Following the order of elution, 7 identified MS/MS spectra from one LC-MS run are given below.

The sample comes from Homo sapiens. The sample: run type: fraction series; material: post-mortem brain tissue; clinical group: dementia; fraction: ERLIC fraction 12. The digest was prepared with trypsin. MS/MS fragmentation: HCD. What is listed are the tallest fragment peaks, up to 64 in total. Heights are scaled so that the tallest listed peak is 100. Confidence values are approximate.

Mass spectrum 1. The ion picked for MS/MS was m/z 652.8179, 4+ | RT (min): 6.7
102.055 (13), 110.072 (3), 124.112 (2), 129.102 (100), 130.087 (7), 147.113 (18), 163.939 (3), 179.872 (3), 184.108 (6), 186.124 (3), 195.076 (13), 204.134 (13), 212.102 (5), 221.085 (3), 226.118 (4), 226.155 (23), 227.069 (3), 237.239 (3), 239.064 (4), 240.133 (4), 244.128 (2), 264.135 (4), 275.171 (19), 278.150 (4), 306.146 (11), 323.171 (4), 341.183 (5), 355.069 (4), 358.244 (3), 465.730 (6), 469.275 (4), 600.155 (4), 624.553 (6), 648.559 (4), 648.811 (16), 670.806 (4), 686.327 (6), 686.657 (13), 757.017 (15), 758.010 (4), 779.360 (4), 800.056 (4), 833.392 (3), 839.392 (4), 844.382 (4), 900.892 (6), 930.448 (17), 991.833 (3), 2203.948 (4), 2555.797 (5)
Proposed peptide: NPKPDKKDDDENGPKPNSDLEAGK, probability 90%
PTMs: none
Chemical formula: C108H174N32O43
Matched intensity: 66%
What each peak is:
  102.055 imm(E)
  129.102 y1-H2O+
  130.087 y1-NH3+
  147.113 y1+
  184.108 a2+
  186.124 y2-H2O+
  195.076 b2-NH3+
  204.134 y2+
  212.102 b2+
  275.171 y3+
  323.171 b3-NH3+
  341.183 internal KPD
  465.730 y9++
  469.275 internal KPDK
  648.559 p-NH3++++
  686.327 y19+++
  686.657 y19+++ iso1
  757.017 y21+++
  833.392 y8+
  900.892 y17++
  930.448 y9+

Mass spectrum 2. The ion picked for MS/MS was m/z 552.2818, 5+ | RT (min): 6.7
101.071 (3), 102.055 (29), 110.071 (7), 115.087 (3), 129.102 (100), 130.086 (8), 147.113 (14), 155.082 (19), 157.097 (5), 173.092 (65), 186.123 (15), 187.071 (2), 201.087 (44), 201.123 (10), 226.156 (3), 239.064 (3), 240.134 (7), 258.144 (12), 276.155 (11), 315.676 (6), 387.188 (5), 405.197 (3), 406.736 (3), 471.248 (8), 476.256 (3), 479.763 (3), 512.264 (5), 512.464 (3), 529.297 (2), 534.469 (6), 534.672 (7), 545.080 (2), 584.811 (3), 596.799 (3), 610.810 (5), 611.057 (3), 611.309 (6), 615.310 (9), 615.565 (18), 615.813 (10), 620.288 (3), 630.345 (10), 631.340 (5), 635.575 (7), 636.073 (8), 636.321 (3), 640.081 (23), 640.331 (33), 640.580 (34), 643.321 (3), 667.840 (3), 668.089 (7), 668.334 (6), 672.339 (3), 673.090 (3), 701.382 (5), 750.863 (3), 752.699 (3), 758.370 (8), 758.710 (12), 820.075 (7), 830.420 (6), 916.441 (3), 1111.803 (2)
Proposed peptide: AEVGKGEQKEEEEKEVKEAPKEEK, probability 90%
PTMs: none
Chemical formula: C116H193N31O46
Matched intensity: 56%
What each peak is:
  101.071 imm(Q)
  102.055 imm(E)
  129.102 y1-H2O+
  130.086 y1-NH3+
  147.113 y1+
  173.092 a2+
  201.087 b2+
  258.144 y2-H2O+
  276.155 y2+
  315.676 y5++
  387.188 y3-H2O+
  405.197 y3+
  471.248 y8-NH3++
  479.763 y8++
  512.264 y22^5
  512.464 y22^5 iso1
  529.297 y9++
  584.811 y10-H2O++
  630.345 y5+
  643.321 b17+++
  701.382 y6+
  758.370 y19+++
  758.710 y19+++ iso1
  820.075 y21+++
  830.420 y7+

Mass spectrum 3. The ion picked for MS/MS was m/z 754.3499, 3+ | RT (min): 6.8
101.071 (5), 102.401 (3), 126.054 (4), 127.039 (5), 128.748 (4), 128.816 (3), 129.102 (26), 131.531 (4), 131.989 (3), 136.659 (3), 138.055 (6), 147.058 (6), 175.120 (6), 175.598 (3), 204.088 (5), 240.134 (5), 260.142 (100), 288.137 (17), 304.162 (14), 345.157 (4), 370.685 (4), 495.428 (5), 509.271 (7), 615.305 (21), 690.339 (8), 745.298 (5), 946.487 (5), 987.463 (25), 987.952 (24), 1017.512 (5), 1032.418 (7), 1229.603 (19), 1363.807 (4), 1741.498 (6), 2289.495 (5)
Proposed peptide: [Carbamyl]-MLGGEEEKDPDAQKKEEER, probability 90%
PTMs: carbamylation on the N-terminus
Chemical formula: C91H149N27O38S
Matched intensity: 65%
What each peak is:
  101.071 imm(Q)
  147.058 a1+
  175.120 y1+
  260.142 a2+
  288.137 b2+
  304.162 y2+
  345.157 b3+
  509.271 y8++
  615.305 y10++
  690.339 y5+
  946.487 y7+
  987.463 y17++
  1032.418 b9+
  1229.603 y10+

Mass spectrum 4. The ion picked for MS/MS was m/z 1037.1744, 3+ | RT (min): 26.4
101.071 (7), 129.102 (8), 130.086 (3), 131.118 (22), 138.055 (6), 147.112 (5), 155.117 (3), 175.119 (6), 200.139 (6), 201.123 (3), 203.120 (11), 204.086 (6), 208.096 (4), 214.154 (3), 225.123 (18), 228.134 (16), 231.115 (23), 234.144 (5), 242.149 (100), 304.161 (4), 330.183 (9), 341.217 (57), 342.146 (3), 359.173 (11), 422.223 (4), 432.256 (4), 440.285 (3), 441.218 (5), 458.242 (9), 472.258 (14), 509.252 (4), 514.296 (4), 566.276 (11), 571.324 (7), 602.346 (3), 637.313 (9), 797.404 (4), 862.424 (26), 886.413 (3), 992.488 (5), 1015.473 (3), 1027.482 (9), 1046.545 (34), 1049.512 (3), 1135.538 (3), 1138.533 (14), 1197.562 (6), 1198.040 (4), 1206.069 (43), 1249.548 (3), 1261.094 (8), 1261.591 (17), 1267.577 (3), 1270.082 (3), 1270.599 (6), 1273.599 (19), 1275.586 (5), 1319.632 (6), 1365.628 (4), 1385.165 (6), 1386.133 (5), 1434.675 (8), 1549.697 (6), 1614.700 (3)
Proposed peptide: IQVMVQPSEDIVRPEN[Deamidated]GPEQPQAGSSTSK, probability 99%
PTMs: deamidation on N16
Chemical formula: C130H213N37O49S
Matched intensity: 71%
What each peak is:
  101.071 imm(Q)
  129.102 y1-H2O+
  130.086 y1-NH3+
  147.112 y1+
  200.139 internal QV-CO
  203.120 internal VM-CO
  214.154 a2+
  225.123 b2-NH3+
  228.134 internal QV
  231.115 internal VM
  234.144 y2+
  242.149 b2+
  330.183 internal VMV
  341.217 b3+
  359.173 internal QVM
  422.223 y4+
  458.242 internal QVMV
  472.258 b4+
  509.252 y5+
  566.276 y6+
  571.324 b5+
  637.313 y7+
  862.424 y9+
  1049.512 y20++
  1197.562 y23-NH3++
  1206.069 y23++
  1261.094 y24-H2O++
  1261.591 y24-NH3++
  1270.082 y24++
  1273.599 y13+
  1319.632 y25++
  1434.675 y27++

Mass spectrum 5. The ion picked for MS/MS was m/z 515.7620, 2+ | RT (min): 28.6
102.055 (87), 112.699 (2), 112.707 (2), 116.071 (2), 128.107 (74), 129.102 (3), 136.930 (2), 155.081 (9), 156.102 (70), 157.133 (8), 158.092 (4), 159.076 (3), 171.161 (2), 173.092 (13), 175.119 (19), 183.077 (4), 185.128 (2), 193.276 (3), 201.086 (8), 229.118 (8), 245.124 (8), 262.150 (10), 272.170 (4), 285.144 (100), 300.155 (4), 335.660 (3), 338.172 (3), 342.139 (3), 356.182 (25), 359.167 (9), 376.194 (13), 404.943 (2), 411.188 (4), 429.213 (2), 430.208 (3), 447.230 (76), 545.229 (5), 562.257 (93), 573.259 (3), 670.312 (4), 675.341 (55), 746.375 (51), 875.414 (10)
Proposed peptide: [Acetyl]-LEALDANSR, probability 99%
PTMs: acetylation on the N-terminus
Chemical formula: C42H71N13O17
Matched intensity: 94%
What each peak is:
  102.055 imm(E)
  128.107 a1+
  156.102 b1+
  157.133 internal AL-CO
  158.092 y1-NH3+
  173.092 internal EA-CO
  175.119 y1+
  183.077 internal EA-H2O
  185.128 internal AL
  201.086 internal EA
  229.118 internal LD
  245.124 y2-NH3+
  262.150 y2+
  285.144 b2+
  300.155 internal ALD
  338.172 y6++
  356.182 b3+
  359.167 y3-NH3+
  376.194 y3+
  430.208 y4-NH3+
  447.230 y4+
  545.229 y5-NH3+
  562.257 y5+
  675.341 y6+
  746.375 y7+
  875.414 y8+

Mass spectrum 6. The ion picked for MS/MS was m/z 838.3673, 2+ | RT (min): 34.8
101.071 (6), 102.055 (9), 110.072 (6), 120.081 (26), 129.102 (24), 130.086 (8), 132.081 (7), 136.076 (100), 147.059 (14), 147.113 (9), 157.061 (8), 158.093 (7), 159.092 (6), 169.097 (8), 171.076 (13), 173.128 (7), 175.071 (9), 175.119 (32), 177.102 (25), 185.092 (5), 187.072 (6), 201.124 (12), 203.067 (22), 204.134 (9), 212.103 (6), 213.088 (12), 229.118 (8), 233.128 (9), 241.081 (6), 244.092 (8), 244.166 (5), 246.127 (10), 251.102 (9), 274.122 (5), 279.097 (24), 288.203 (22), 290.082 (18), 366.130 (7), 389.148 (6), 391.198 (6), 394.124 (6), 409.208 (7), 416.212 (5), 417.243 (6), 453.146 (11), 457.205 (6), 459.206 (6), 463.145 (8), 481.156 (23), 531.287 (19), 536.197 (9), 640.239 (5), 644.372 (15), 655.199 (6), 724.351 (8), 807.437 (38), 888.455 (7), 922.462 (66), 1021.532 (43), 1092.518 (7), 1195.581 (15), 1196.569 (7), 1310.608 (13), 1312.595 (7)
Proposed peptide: [Carbamyl]-SDYDMVDYLNELR, probability 99%
PTMs: carbamylation on the N-terminus
Chemical formula: C71H106N18O27S
Matched intensity: 47%
What each peak is:
  102.055 imm(E)
  136.076 imm(Y)
  158.093 y1-NH3+
  175.119 y1+
  244.092 internal NE
  251.102 internal DY-CO
  279.097 internal DY
  288.203 y2+
  391.198 internal YLN
  394.124 internal DYD
  417.243 y3+
  531.287 y4+
  644.372 y5+
  655.199 b5+
  807.437 y6+
  922.462 y7+
  1021.532 y8+

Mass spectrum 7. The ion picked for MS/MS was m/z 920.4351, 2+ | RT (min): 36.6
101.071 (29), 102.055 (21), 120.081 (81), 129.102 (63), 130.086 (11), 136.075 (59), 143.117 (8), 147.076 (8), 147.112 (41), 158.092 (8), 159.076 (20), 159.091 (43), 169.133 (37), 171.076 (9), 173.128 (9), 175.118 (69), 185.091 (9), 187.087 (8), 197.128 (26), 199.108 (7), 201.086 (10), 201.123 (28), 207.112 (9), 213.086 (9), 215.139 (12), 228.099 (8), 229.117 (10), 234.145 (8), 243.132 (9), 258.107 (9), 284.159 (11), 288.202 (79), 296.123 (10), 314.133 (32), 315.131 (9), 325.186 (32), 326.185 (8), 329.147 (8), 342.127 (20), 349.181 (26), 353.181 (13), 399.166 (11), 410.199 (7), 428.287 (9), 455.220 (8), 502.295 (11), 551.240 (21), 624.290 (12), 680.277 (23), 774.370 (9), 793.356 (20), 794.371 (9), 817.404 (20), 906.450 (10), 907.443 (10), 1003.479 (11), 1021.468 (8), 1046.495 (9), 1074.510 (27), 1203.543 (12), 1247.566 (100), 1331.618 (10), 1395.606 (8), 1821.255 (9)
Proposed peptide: LSTGSFPEDLLESDSSR, probability 99%
PTMs: none
Chemical formula: C77H122N20O32
Matched intensity: 37%
What each peak is:
  102.055 imm(E)
  120.081 imm(F)
  158.092 y1-NH3+
  173.128 a2+
  175.118 y1+
  201.123 b2+
  284.159 b3-H2O+
  342.127 internal PED
  349.181 y3+
  551.240 y5+
  624.290 y11++
  680.277 y6+
  793.356 y7+
  906.450 y8+
  1003.479 y9-H2O+
  1021.468 y9+
  1247.566 y11+